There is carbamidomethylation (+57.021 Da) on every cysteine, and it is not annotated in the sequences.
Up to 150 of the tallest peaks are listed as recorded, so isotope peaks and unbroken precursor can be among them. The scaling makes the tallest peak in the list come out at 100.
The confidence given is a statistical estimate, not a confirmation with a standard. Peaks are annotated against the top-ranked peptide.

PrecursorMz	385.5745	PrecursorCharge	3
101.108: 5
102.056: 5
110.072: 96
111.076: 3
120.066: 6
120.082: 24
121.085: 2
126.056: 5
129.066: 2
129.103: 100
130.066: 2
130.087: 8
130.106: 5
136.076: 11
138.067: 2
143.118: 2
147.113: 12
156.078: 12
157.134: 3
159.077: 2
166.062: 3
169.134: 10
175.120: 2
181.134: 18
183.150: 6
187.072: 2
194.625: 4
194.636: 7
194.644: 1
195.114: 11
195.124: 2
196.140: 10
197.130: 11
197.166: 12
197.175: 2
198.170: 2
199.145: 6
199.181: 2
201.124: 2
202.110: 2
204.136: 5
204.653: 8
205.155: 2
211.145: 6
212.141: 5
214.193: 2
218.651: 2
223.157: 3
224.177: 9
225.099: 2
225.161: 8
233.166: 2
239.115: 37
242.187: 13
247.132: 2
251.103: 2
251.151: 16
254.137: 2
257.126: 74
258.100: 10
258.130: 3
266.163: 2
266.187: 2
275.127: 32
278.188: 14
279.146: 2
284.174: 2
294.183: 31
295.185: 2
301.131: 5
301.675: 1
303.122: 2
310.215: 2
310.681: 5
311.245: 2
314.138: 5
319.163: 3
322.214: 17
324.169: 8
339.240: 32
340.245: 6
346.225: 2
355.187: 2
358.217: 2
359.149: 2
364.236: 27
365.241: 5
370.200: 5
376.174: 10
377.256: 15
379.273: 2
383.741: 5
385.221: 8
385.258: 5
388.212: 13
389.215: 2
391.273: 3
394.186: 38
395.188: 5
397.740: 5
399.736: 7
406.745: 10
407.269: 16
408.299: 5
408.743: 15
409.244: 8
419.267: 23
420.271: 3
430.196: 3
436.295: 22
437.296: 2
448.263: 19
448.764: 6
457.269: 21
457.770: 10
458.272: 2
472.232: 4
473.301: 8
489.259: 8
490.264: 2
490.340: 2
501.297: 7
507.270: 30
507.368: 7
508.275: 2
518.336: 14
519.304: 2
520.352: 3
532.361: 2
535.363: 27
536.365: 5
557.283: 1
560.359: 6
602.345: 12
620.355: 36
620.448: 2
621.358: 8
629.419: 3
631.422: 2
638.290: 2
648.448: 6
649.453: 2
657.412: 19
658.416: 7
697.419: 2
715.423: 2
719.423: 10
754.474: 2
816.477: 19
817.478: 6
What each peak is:
a1 101.108
y1-H2O 102.056
immonium H 110.072
immonium H iso1 111.076
y1 120.066
y2++ 129.066
int. PV-CO 169.134
int. LP-CO 183.150
int. PP 195.114
int. PV 197.130
int. LP 211.145
a2 214.193
b4++ 218.651
int. LH-CO 223.157
b2-H2O 224.177
b2-NH3 225.161
y2-H2O 239.115
b2 242.187
int. HH-CO 247.132
int. LH 251.151
y4++ 254.137
y2 257.126
y2 iso1 258.130
int. HH 275.127
int. PPV 294.183
int. PPV iso1 295.185
y5-H2O++ 301.675
int. PVL 310.215
y5++ 310.681
a3 311.245
b3-NH3 322.214
b3 339.240
b3 iso1 340.245
int. LLH 364.236
int. LLH iso1 365.241
y3-H2O 376.174
int. LHH 388.212
int. LHH iso1 389.215
y3 394.186
y3 iso1 395.188
y7-H2O++ 399.736
int. LPPV 407.269
a4 408.299
y7++ 408.743
y7++ iso1 409.244
b4-NH3 419.267
b4-NH3 iso1 420.271
b4 436.295
b4 iso1 437.296
y8-H2O++ 448.263
y8-H2O++ iso1 448.764
y8++ 457.269
y8++ iso1 457.770
y8++ iso2 458.272
y4-H2O 489.259
y4-H2O iso1 490.264
int. LLHH 501.297
y4 507.270
a5 507.368
y4 iso1 508.275
int. PPVLL 520.352
b5 535.363
b5 iso1 536.365
int. PVLLH 560.359
y5-H2O 602.345
y5 620.355
a6 620.448
y5 iso1 621.358
b6-NH3 631.422
b6 648.448
b6 iso1 649.453
int. PPVLLH 657.412
int. PPVLLH iso1 658.416
int. PVLLHH 697.419
y6 719.423
y7 816.477
y7 iso1 817.478
Possible identities:
* KLPPVLLHHT (99%)
Calculated mass: 1153.6972 Da | Precursor mass error: +3.9 ppm | Intensity explained: 67% | Protein: Syntenin-2 (SDCBP2, Q9H190) | Species: Homo sapiens

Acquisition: Organism of origin: Homo sapiens. Experimental condition: material: saliva; clinical group: healthy; fraction: 4. Acquired with HCD fragmentation.